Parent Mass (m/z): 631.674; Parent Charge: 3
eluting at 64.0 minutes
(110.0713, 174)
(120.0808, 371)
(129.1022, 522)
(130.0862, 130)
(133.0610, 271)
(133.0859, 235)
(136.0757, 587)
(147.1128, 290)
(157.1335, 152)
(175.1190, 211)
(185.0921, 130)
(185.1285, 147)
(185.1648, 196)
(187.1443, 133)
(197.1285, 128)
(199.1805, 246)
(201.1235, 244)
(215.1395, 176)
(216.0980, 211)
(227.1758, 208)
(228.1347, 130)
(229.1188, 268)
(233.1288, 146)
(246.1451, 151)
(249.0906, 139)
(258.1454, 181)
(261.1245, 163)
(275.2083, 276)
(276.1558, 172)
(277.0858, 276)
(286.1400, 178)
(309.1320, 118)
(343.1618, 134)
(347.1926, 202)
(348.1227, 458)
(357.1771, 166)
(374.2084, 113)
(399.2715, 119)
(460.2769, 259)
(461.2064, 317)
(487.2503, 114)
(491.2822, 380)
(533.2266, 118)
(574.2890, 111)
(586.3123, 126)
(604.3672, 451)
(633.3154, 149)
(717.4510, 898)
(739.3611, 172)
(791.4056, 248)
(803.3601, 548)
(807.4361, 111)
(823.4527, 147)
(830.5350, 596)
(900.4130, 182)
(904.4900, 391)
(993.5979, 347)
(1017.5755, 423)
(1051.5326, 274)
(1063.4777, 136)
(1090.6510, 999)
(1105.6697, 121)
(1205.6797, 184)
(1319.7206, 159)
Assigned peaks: y1 +K (147.1128), y2 +K (275.2083), y4 +TD (491.2822), y4^2 (246.1451), y5 +I (604.3672), y6 +L (717.4510), y7 +I (830.5350), y8 +Y (993.5979), y9 +P (1090.6510), y10 +D (1205.6797), y11 +N (1319.7206), b2 +M[Oxidation]E (277.0858), b3 +A (348.1227), b4 +I (461.2064), b5 +L (574.2890), b7 +ND (803.3601), b8 +P (900.4130), b9 +Y (1063.4777), y1-18 (129.1022), y1-17 (130.0862), b7-64 (739.3611), a2 (249.0906), internal AI-28 (157.1335), internal AI (185.1285), internal IT-28 (187.1443), internal IT-18 (197.1285), internal IL-28 (199.1805), internal IT (215.1395), internal IL (227.1758), internal LN (228.1347), internal PY-28 (233.1288), internal PY (261.1245), internal LND (343.1618), internal PYI (374.2084), Imm-Y (136.0757)
Ranking: {"M[Oxidation]EAILNDPYILITDKK": "confident, 99%"}
Chemical formula: C85H141N19O27S
Monoisotopic mass: 1891.9965 Da
Intensity explained: 63%
Neutral mass: 1892.000 Da

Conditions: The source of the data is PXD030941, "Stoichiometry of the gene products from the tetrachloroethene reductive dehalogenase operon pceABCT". The proteins had been digested by trypsin. Run on Orbitrap Exploris 480.